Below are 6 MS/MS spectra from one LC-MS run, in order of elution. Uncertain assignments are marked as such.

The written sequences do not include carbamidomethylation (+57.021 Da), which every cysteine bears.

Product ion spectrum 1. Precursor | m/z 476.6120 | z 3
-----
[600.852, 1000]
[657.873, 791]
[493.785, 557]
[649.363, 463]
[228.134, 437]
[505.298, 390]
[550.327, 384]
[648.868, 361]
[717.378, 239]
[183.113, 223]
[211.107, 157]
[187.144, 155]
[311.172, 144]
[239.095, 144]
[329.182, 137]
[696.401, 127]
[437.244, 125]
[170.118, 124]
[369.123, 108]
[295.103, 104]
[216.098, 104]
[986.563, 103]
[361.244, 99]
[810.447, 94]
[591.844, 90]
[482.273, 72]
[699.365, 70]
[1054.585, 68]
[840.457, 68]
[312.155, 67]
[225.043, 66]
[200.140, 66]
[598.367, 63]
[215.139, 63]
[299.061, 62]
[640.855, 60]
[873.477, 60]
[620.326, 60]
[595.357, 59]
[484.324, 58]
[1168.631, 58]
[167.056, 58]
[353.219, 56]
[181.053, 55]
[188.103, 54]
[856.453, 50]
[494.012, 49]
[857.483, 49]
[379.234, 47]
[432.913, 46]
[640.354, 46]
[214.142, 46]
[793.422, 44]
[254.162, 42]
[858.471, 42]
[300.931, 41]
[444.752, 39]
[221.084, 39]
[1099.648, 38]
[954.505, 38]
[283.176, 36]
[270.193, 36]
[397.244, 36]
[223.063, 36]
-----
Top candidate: INTLIRPDGSK(+86.04)K
Confidence: 0.80
Next best: INTLIRPDGSKK(+86.04) (prob. 0.05)
Marked peaks under the best match: 361.244: y2+ | 505.298: y4+ | 620.326: y5+ | 717.378: y6+ | 873.477: y7+ | 437.244: y7++ | 986.563: y8+ | 493.785: y8++ | 1099.648: y9+ | 550.327: y9++ | 600.852: y10++ | 657.873: y11++ | 228.134: b2+ | 329.182: b3+ | 699.365: y6-H2O+ | 856.453: y7-NH3+ | 591.844: y10-H2O++ | 648.868: y11-H2O++ | 649.363: y11-NH3++ | 211.107: b2-NH3+ | 311.172: b3-H2O+ | 312.155: b3-NH3+ | 200.140: a2+ | 187.144: internal TL-CO | 188.103: internal NT-CO | 215.139: internal TL | 216.098: internal NT | 254.162: internal RP | 270.193: internal IR | 482.273: internal IRPD | 484.324: internal TLIR

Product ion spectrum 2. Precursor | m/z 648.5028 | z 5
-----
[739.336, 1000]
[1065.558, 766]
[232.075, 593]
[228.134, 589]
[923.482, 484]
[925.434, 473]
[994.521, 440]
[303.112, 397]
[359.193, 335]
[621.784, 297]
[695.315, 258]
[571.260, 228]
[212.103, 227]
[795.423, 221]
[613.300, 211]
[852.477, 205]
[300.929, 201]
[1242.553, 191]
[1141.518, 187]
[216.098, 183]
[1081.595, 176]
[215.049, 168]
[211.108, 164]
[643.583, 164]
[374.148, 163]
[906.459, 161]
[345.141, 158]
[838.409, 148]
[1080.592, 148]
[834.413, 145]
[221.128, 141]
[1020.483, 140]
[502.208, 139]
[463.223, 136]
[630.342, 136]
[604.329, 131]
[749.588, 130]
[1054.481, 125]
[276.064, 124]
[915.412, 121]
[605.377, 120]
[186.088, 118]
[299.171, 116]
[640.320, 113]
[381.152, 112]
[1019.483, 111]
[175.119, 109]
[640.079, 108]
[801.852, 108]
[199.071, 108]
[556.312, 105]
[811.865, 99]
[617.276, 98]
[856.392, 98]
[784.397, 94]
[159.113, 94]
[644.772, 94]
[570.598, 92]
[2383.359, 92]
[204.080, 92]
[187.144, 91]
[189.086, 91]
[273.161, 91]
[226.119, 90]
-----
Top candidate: VQANGSN(+0.98)GVSHHNQGTFLFTSESVGEGHPDK
Confidence: 0.40
Next best: VQAN(+0.98)GSNGVSHHNQGTFLFTSESVGEGHPDK (prob. 0.40); VQANGSNGVSHHN(+0.98)QGTFLFTSESVGEGHPDK (prob. 0.05); another sequence or form (prob. 0.15)
Marked peaks under the best match: 359.193: y3+ | 739.336: y7+ | 838.409: y8+ | 925.434: y9+ | 463.223: y9++ | 1054.481: y10+ | 1141.518: y11+ | 571.260: y11++ | 1242.553: y12+ | 621.784: y12++ | 695.315: y13++ | 856.392: y24+++ | 228.134: b2+ | 299.171: b3+ | 915.412: b10+ | 211.108: b2-NH3+ | 381.152: internal GEGH

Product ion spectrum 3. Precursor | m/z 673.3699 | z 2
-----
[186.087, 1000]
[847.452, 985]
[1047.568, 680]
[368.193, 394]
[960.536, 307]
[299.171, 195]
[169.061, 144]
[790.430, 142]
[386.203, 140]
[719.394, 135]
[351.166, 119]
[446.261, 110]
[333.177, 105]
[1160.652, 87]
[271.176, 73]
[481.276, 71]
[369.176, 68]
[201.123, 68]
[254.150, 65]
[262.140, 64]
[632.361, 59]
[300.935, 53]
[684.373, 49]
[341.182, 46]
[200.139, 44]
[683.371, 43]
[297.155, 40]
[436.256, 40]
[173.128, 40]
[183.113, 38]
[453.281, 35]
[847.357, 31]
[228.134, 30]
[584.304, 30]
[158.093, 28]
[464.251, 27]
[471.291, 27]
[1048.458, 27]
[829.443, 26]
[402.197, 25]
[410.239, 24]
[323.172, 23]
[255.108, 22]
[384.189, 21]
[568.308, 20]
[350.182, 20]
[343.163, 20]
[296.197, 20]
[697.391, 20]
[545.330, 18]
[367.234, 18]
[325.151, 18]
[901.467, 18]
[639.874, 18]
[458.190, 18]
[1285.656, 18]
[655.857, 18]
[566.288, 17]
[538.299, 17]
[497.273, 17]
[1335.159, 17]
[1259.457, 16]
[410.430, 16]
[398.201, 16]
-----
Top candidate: ANISIGASSVLADK
Confidence: 0.99
Calculated monoisotopic mass: 1344.7249 Da
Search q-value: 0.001
Marked peaks: 262.140: y2+ | 333.177: y3+ | 446.261: y4+ | 545.330: y5+ | 632.361: y6+ | 719.394: y7+ | 790.430: y8+ | 847.452: y9+ | 960.536: y10+ | 1047.568: y11+ | 1160.652: y12+ | 186.087: b2+ | 299.171: b3+ | 386.203: b4+ | 829.443: y9-H2O+ | 169.061: b2-NH3+ | 368.193: b4-H2O+ | 369.176: b4-NH3+ | 481.276: b5-H2O+ | 538.299: b6-H2O+ | 158.093: a2+ | 271.176: a3+ | 173.128: internal IS-CO | 183.113: internal IS-H2O | 200.139: internal NI-CO | 201.123: internal IS | 228.134: internal NI

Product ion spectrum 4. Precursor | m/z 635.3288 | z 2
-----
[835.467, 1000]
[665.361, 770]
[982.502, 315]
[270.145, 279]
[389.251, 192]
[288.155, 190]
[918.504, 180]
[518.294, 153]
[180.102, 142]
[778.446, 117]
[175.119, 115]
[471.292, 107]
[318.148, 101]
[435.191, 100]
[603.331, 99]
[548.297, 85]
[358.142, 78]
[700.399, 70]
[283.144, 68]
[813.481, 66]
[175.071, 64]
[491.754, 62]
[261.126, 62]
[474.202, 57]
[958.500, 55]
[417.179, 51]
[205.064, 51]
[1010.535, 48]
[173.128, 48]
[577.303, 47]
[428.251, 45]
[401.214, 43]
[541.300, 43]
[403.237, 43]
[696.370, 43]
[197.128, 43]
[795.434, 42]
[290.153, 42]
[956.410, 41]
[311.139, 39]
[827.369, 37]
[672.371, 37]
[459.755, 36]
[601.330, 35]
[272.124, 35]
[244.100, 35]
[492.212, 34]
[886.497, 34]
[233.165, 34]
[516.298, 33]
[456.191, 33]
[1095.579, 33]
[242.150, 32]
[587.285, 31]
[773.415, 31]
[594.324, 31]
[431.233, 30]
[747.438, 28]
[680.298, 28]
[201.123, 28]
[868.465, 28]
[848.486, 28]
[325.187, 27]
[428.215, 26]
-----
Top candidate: SSLM(+15.99)GIFEK(+86.04)R
Confidence: 0.90
Calculated monoisotopic mass: 1268.6435 Da
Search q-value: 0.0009
Marked peaks: 175.119: y1+ | 389.251: y2+ | 518.294: y3+ | 665.361: y4+ | 778.446: y5+ | 835.467: y6+ | 982.502: y7+ | 491.754: y7++ | 1095.579: y8+ | 548.297: y8++ | 175.071: b2+ | 288.155: b3+ | 435.191: b4+ | 492.212: b5+ | 918.504: y7-CH4SO+ | 459.755: y7-CH4SO++ | 516.298: y8-CH4SO++ | 270.145: b3-H2O+ | 417.179: b4-H2O+ | 428.215: b5-CH4SO+ | 474.202: b5-H2O+ | 541.300: b6-CH4SO+ | 587.285: b6-H2O+ | 603.331: precursor-CH4SO++ | 173.128: internal SL-CO | 201.123: internal SL | 205.064: internal M(+15.99)G | 261.126: internal LM(+15.99) | 318.148: internal LM(+15.99)G | 431.233: internal LM(+15.99)GI

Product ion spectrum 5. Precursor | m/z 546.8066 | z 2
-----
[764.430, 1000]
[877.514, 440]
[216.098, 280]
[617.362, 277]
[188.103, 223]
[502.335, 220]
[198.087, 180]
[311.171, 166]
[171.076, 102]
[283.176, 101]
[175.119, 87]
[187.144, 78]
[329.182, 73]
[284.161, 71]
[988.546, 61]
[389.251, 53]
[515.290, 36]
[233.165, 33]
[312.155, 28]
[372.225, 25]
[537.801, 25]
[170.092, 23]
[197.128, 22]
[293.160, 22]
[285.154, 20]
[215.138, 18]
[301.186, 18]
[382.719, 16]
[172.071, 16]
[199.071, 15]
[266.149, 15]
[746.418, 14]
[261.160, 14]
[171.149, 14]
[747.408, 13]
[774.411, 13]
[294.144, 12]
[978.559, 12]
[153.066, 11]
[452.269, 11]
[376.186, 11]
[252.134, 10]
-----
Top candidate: NTIFDIK(+86.04)R
Confidence: 0.90
Calculated monoisotopic mass: 1091.5975 Da
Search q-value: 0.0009
Marked peaks: 175.119: y1+ | 389.251: y2+ | 502.335: y3+ | 617.362: y4+ | 764.430: y5+ | 382.719: y5++ | 877.514: y6+ | 978.559: y7+ | 216.098: b2+ | 329.182: b3+ | 372.225: y2-NH3+ | 746.418: y5-H2O+ | 747.408: y5-NH3+ | 198.087: b2-H2O+ | 199.071: b2-NH3+ | 311.171: b3-H2O+ | 312.155: b3-NH3+ | 188.103: a2+ | 301.186: a3+ | 537.801: precursor-H2O++ | 187.144: internal TI-CO | 197.128: internal TI-H2O | 215.138: internal TI | 233.165: internal IF-CO | 261.160: internal IF | 376.186: internal IFD

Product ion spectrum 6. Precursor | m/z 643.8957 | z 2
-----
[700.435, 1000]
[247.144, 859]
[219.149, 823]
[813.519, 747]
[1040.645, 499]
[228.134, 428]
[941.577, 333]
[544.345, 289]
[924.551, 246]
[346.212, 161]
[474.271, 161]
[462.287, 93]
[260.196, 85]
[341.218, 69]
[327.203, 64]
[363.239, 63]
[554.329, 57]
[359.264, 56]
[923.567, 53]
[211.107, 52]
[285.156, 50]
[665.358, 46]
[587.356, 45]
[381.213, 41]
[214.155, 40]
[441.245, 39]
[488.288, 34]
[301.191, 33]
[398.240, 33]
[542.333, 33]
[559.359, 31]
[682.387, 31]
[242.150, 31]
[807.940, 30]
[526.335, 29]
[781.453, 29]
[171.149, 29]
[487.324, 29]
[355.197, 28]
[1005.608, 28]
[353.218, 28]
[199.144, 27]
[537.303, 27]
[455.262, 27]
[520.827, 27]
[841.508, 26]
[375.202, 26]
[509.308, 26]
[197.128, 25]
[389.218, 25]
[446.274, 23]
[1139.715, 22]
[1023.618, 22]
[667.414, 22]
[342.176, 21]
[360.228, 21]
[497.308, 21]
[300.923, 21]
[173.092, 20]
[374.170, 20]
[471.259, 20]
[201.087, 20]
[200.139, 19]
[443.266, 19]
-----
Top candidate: FVVQIGVGQVIK
Confidence: 0.99
Calculated monoisotopic mass: 1285.7758 Da
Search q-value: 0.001
Marked peaks: 260.196: y2+ | 359.264: y3+ | 487.324: y4+ | 544.345: y5+ | 700.435: y7+ | 813.519: y8+ | 941.577: y9+ | 1040.645: y10+ | 520.827: y10++ | 1139.715: y11+ | 247.144: b2+ | 346.212: b3+ | 474.271: b4+ | 587.356: b5+ | 924.551: y9-NH3+ | 1023.618: y10-NH3+ | 219.149: a2+ | 446.274: a4+ | 559.359: a5+ | 171.149: internal VV-CO | 199.144: internal VV | 200.139: internal VQ-CO | 214.155: internal QI-CO | 228.134: internal VQ | 242.150: internal QI | 285.156: internal VGQ | 327.203: internal VVQ | 341.218: internal VQI | 342.176: internal GVGQ | 398.240: internal VQIG

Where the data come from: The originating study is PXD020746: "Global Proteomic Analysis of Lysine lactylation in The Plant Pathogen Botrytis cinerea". Protease for the digest: trypsin. Fragmentation was carried out by HCD, with Q Exactive HF as the instrument.